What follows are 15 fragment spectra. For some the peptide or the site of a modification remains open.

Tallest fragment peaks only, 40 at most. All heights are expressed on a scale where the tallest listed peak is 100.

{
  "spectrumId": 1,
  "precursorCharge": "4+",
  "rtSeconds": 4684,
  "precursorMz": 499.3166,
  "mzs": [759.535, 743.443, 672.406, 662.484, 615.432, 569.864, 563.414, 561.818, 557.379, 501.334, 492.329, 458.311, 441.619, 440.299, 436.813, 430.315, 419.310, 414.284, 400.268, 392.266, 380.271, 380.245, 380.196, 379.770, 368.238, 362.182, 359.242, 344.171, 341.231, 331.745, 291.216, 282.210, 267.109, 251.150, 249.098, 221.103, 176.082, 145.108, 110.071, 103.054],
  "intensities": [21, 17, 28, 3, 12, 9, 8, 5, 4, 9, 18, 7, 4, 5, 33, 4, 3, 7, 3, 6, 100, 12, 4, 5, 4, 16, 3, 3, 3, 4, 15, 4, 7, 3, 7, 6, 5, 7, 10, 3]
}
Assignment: [+144.1021]-ITVVDALHEIPVK[+144.1021]K[+144.1021] (prob. 99%)
Share of listed intensity explained: 87%
Interpreted peaks: 291.216 -> y1, 563.414 -> y2, 282.210 -> y2++, 662.484 -> y3, 331.745 -> y3++, 759.535 -> y4, 380.271 -> y4++, 436.813 -> y5++, 501.334 -> y6++, 569.864 -> y7++, 380.245 -> y7+++, 441.619 -> y9+++, 359.242 -> b2, 458.311 -> b3, 557.379 -> b4, 672.406 -> b5, 743.443 -> b6, 561.818 -> b9++, 492.329 -> y6-H2O++, 341.231 -> b2-H2O, 440.299 -> b3-H2O, 430.315 -> a3, 249.098 -> int. HE-H2O, 251.150 -> int. LH, 267.109 -> int. HE, 362.182 -> int. LHE-H2O, 380.196 -> int. LHE, 110.071 -> imm H, 145.108 -> tag ion

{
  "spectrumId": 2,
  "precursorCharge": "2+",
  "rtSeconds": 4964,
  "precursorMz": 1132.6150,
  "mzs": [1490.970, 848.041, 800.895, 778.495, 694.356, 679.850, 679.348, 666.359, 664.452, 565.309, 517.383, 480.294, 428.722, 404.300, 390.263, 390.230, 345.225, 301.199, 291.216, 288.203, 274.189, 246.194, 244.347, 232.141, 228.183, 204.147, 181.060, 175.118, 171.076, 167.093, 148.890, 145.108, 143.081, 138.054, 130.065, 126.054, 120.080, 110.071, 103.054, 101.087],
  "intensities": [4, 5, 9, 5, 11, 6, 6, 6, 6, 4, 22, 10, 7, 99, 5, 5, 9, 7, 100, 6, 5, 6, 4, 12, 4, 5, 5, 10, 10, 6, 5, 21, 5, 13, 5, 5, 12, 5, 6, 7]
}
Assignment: [+144.1021]-SIYGEK[+144.1021]FEDENFILK[+144.1021] (prob. 99%)
Share of listed intensity explained: 72%
Interpreted peaks: 291.216 -> y1, 404.300 -> y2, 517.383 -> y3, 664.452 -> y4, 778.495 -> y5, 232.141 -> b1, 345.225 -> b2, 565.309 -> b4, 694.356 -> b5, 679.348 -> b9++, 800.895 -> b11++, 274.189 -> y1-NH3, 204.147 -> a1, 480.294 -> a3, 666.359 -> a5, 120.080 -> imm F, 145.108 -> tag ion, 679.850 -> b9++ iso1

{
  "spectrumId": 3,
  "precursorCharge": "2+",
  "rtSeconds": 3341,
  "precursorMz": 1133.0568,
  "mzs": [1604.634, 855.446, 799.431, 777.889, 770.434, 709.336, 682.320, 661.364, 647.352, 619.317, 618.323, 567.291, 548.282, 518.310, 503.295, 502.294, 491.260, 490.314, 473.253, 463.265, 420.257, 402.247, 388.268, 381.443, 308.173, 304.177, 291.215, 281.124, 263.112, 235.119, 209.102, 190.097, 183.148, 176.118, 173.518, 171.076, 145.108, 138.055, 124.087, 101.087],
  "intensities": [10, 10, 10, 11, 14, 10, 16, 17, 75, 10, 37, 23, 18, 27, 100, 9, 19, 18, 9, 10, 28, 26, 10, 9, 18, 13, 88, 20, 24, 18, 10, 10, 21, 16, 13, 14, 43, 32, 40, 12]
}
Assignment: [+144.1021]-YPIEHGIITNWDDM[+15.9949]EK[+144.1021] (prob. 90%)
Share of listed intensity explained: 54%
Interpreted peaks: 291.215 -> y1, 420.257 -> y2, 567.291 -> y3, 682.320 -> y4, 308.173 -> b1, 518.310 -> b3, 647.352 -> b4, 402.247 -> y2-H2O, 503.295 -> y3-CH4SO, 618.323 -> y4-CH4SO, 490.314 -> a3, 145.108 -> tag ion

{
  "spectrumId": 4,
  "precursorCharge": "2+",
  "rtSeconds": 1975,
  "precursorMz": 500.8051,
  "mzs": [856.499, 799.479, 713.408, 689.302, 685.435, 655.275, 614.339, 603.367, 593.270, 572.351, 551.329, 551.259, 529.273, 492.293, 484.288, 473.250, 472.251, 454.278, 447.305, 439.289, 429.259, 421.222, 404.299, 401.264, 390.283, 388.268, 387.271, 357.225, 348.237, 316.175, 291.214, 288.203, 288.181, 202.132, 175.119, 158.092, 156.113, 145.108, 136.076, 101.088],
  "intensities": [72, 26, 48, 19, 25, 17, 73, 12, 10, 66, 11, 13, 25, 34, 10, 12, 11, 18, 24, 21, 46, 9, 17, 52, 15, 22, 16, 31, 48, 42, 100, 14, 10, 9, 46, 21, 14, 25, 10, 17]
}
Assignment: [+144.1021]-GNLANVIR (prob. 99%)
Share of listed intensity explained: 51%
Interpreted peaks: 175.119 -> y1, 288.203 -> y2, 387.271 -> y3, 572.351 -> y5, 685.435 -> y6, 799.479 -> y7, 202.132 -> b1, 316.175 -> b2, 429.259 -> b3, 614.339 -> b5, 713.408 -> b6, 158.092 -> y1-NH3, 484.288 -> y4-NH3, 288.181 -> a2, 401.264 -> a3, 492.293 -> precursor-NH3++, 145.108 -> tag ion

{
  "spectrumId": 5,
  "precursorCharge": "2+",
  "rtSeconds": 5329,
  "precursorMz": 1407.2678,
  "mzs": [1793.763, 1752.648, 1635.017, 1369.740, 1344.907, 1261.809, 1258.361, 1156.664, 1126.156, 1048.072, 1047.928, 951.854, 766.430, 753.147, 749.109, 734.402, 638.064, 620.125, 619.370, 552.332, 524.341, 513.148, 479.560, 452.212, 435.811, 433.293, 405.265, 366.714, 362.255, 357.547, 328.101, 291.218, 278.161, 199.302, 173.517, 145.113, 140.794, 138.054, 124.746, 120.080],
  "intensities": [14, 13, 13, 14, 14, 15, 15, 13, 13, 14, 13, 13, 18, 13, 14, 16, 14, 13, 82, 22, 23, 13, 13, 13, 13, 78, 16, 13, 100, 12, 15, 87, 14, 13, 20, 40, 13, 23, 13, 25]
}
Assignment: [+144.1021]-FLFVDK[+144.1021]NFINSPVAQADWAAK[+144.1021] (prob. 90%)
Share of listed intensity explained: 51%
Interpreted peaks: 291.218 -> y1, 362.255 -> y2, 433.293 -> y3, 619.370 -> y4, 734.402 -> y5, 405.265 -> b2, 552.332 -> b3, 766.430 -> b5, 524.341 -> a3, 120.080 -> imm F

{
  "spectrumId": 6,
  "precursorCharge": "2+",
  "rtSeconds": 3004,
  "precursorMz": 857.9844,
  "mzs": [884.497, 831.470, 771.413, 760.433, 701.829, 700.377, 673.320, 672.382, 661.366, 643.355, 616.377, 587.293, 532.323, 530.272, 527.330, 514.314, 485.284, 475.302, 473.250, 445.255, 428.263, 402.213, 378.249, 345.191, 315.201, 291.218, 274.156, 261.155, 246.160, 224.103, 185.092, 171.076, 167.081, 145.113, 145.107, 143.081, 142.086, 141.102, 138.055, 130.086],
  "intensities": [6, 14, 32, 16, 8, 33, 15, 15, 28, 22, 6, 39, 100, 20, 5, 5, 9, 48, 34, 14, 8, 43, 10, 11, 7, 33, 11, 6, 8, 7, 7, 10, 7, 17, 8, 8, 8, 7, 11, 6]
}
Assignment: [+144.1021]-EAGAGGLAIAVEGPSK[+144.1021] (prob. 99%)
Share of listed intensity explained: 79%
Interpreted peaks: 291.218 -> y1, 378.249 -> y2, 475.302 -> y3, 532.323 -> y4, 661.366 -> y5, 760.433 -> y6, 831.470 -> y7, 274.156 -> b1, 345.191 -> b2, 402.213 -> b3, 473.250 -> b4, 530.272 -> b5, 587.293 -> b6, 700.377 -> b7, 771.413 -> b8, 884.497 -> b9, 514.314 -> y4-H2O, 643.355 -> y5-H2O, 246.160 -> a1, 445.255 -> a4, 672.382 -> a7, 167.081 -> int. PS-H2O, 185.092 -> int. PS

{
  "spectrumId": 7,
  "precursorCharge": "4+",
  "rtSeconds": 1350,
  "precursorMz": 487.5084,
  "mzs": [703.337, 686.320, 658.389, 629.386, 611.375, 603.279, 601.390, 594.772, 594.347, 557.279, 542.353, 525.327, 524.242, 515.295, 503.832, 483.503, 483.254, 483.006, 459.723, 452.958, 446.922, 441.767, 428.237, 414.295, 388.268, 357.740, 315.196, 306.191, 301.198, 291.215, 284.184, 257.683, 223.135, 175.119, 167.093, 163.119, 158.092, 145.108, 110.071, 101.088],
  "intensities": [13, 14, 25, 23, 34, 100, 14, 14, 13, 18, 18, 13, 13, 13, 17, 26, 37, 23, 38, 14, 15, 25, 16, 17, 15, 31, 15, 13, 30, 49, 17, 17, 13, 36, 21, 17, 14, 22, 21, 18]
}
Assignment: [+144.1021]-RLQSIGTENTEENRR (prob. 99%)
Share of listed intensity explained: 62%
Interpreted peaks: 175.119 -> y1, 223.135 -> y3++, 459.723 -> y7++, 524.242 -> y8++, 603.279 -> y10++, 414.295 -> b2, 542.353 -> b3, 629.386 -> b4, 315.196 -> b4++, 515.295 -> b8++, 158.092 -> y1-NH3, 428.237 -> y3-NH3, 557.279 -> y4-NH3, 686.320 -> y5-NH3, 525.327 -> b3-NH3, 611.375 -> b4-H2O, 306.191 -> b4-H2O++, 441.767 -> b7-H2O++, 601.390 -> a4, 483.006 -> precursor-H2O++++, 483.254 -> precursor-NH3++++, 145.108 -> tag ion, 483.503 -> precursor-NH3++++ iso1

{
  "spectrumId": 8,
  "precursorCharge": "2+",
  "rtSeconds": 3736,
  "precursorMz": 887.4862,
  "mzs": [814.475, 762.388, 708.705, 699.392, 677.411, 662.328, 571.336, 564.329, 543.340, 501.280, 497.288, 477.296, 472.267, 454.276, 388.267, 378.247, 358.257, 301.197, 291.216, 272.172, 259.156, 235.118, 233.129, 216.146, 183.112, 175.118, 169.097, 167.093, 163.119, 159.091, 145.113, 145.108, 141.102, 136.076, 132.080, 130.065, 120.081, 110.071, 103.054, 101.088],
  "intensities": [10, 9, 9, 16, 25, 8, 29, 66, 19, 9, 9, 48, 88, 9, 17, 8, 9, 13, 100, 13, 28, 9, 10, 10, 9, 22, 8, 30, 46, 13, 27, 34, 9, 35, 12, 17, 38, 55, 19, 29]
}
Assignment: [+144.1021]-NVNVQNFHISWK[+144.1021] (prob. 99%)
Share of listed intensity explained: 55%
Interpreted peaks: 291.216 -> y1, 477.296 -> y2, 564.329 -> y3, 677.411 -> y4, 814.475 -> y5, 259.156 -> b1, 472.267 -> b3, 571.336 -> b4, 699.392 -> b5, 543.340 -> a4, 110.071 -> imm H, 120.081 -> imm F, 159.091 -> imm W

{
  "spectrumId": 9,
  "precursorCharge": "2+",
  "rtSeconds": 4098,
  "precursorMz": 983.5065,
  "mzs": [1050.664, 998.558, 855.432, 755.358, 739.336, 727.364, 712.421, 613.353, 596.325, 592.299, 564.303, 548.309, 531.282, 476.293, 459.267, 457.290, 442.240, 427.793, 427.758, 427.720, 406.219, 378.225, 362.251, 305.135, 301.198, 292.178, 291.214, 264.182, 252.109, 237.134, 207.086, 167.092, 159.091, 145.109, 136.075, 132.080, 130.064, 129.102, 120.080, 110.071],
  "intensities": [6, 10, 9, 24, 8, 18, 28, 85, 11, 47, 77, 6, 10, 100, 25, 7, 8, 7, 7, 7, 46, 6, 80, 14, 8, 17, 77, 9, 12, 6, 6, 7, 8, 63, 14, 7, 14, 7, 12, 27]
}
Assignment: [+144.1021]-FNWYVDGVEVHNAK[+144.1021] (prob. 99%)
Share of listed intensity explained: 84%
Interpreted peaks: 291.214 -> y1, 362.251 -> y2, 476.293 -> y3, 613.353 -> y4, 712.421 -> y5, 292.178 -> b1, 406.219 -> b2, 592.299 -> b3, 755.358 -> b4, 459.267 -> y3-NH3, 596.325 -> y4-NH3, 264.182 -> a1, 378.225 -> a2, 564.303 -> a3, 727.364 -> a4, 237.134 -> int. VH, 252.109 -> int. HN, 110.071 -> imm H, 120.080 -> imm F, 136.075 -> imm Y, 159.091 -> imm W, 145.109 -> tag ion

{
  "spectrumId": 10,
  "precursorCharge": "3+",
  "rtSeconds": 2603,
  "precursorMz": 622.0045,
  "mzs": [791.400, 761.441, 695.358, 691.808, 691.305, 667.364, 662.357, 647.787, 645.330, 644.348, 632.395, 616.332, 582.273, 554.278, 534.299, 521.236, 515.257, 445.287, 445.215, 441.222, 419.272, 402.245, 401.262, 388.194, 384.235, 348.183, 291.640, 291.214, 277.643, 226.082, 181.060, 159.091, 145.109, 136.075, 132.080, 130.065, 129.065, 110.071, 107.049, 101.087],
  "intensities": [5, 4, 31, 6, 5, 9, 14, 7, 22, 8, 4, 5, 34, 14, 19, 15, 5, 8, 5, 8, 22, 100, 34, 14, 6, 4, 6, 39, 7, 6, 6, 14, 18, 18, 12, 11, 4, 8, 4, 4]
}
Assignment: [+144.1021]-ETGTLESQLEANK[+144.1021]R (prob. 60%); alternatively something else (prob. 40%)
Interpreted peaks: 632.395 -> y4, 761.441 -> y5, 515.257 -> b4-H2O, 616.332 -> precursor-NH3+++, 145.109 -> tag ion

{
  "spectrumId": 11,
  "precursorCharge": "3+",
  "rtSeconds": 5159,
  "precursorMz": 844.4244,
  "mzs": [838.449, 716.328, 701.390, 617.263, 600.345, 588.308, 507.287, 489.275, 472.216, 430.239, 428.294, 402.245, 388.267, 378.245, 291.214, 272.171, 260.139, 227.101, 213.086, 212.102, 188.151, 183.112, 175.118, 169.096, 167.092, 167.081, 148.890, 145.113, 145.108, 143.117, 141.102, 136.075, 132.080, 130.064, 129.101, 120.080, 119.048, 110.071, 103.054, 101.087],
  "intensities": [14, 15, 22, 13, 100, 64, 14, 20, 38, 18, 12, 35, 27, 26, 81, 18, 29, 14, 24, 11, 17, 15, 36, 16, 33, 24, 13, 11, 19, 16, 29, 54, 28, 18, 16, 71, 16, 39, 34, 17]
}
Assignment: [+144.1021]-DPDQTDGLGLSYLSSHIANVER (prob. 90%)
Share of listed intensity explained: 28%
Interpreted peaks: 175.118 -> y1, 588.308 -> y5, 701.390 -> y6, 838.449 -> y7, 260.139 -> b1, 472.216 -> b3, 110.071 -> imm H, 136.075 -> imm Y, 145.108 -> tag ion

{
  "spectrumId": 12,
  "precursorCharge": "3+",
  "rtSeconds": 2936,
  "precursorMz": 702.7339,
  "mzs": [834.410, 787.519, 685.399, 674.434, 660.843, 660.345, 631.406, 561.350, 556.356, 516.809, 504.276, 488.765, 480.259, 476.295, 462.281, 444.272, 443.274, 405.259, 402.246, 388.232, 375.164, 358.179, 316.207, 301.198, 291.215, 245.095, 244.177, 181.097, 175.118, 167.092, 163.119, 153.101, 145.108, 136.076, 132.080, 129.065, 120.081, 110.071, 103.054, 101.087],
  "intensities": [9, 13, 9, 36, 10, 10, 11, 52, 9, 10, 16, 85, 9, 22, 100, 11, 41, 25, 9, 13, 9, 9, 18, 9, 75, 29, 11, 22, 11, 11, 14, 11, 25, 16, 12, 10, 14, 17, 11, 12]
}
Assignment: [+144.1021]-VK[+144.1021]DTEDVPM[+15.9949]ILVGNK[+144.1021] (prob. 99%)
Share of listed intensity explained: 60%
Interpreted peaks: 291.215 -> y1, 405.259 -> y2, 462.281 -> y3, 561.350 -> y4, 674.434 -> y5, 787.519 -> y6, 244.177 -> b1, 631.406 -> b3, 316.207 -> b3++, 488.765 -> b6++, 660.345 -> b9++, 388.232 -> y2-NH3, 444.272 -> y3-H2O, 245.095 -> int. PM[+15.9949], 358.179 -> int. PM[+15.9949]I, 660.843 -> b9++ iso1

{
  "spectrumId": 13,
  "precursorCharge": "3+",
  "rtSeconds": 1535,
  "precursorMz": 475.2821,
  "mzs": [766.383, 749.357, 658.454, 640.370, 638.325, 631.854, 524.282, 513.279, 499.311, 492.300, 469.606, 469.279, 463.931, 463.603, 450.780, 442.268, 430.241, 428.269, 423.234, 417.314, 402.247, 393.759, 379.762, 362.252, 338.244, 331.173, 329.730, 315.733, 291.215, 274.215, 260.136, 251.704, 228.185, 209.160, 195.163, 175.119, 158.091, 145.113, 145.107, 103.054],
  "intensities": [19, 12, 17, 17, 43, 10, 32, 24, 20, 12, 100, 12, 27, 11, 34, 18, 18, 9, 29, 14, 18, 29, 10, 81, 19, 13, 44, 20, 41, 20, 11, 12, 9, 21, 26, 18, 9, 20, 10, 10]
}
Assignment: [+144.1021]-K[+144.1021]IQQNTFTR (prob. 99%)
Share of listed intensity explained: 50%
Interpreted peaks: 175.119 -> y1, 423.234 -> y3, 524.282 -> y4, 638.325 -> y5, 766.383 -> y6, 417.314 -> b1, 209.160 -> b1++, 658.454 -> b3, 329.730 -> b3++, 393.759 -> b4++, 450.780 -> b5++, 158.091 -> y1-NH3, 749.357 -> y6-NH3, 442.268 -> b5-NH3++, 492.300 -> b6-H2O++, 469.279 -> precursor-H2O+++, 469.606 -> precursor-NH3+++

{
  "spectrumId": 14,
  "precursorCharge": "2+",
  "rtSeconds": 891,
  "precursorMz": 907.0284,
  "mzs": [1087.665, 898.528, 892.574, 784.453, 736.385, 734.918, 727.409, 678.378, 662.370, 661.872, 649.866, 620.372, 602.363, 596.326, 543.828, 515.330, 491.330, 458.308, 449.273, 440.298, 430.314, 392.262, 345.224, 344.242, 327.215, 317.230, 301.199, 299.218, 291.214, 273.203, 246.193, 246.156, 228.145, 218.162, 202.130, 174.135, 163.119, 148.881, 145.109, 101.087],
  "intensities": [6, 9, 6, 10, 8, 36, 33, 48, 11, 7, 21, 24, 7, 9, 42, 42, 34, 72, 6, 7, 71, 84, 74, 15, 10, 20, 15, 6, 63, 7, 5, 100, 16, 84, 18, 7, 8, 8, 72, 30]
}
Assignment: [+144.1021]-TVIGPDGHK[+144.1021]EVTK[+144.1021] (prob. 99%)
Share of listed intensity explained: 86%
Interpreted peaks: 291.214 -> y1, 392.262 -> y2, 491.330 -> y3, 620.372 -> y4, 892.574 -> y5, 543.828 -> y7++, 649.866 -> y9++, 678.378 -> y10++, 734.918 -> y11++, 784.453 -> y12++, 246.156 -> b1, 345.224 -> b2, 458.308 -> b3, 515.330 -> b4, 727.409 -> b6, 661.872 -> b10++, 273.203 -> y1-H2O, 602.363 -> y4-H2O, 327.215 -> b2-H2O, 440.298 -> b3-H2O, 218.162 -> a1, 317.230 -> a2, 430.314 -> a3, 596.326 -> int. GHK[+144.1021]E, 145.109 -> tag ion, 662.370 -> b10++ iso1

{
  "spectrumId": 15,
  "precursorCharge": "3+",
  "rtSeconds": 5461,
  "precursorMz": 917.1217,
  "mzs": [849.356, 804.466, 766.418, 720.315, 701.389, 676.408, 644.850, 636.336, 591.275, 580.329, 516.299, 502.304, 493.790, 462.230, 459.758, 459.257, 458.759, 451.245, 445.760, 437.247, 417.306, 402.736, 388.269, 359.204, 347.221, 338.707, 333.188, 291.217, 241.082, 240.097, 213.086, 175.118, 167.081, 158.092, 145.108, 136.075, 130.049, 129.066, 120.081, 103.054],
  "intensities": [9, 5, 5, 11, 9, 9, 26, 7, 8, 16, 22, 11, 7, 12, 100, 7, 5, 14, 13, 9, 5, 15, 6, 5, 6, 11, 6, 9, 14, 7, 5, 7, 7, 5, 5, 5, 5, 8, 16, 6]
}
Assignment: [+144.1021]-K[+144.1021]MQQNIQELEEQLEEEESAR (prob. 99%)
Share of listed intensity explained: 66%
Interpreted peaks: 175.118 -> y1, 333.188 -> y3, 462.230 -> y4, 591.275 -> y5, 720.315 -> y6, 849.356 -> y7, 417.306 -> b1, 676.408 -> b3, 338.707 -> b3++, 804.466 -> b4, 402.736 -> b4++, 459.758 -> b5++, 516.299 -> b6++, 580.329 -> b7++, 644.850 -> b8++, 701.389 -> b9++, 158.092 -> y1-NH3, 451.245 -> b5-NH3++, 636.336 -> b8-NH3++, 145.108 -> tag ion

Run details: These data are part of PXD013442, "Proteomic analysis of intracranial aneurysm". Organism: Homo sapiens. Sample conditions: material: brain vessel tissue; groups in itraq mix: control and three intracranial aneurysm subgroups (pooled). For digestion, trypsin was used. Note that the data were acquired on LTQ Orbitrap with HCD fragmentation.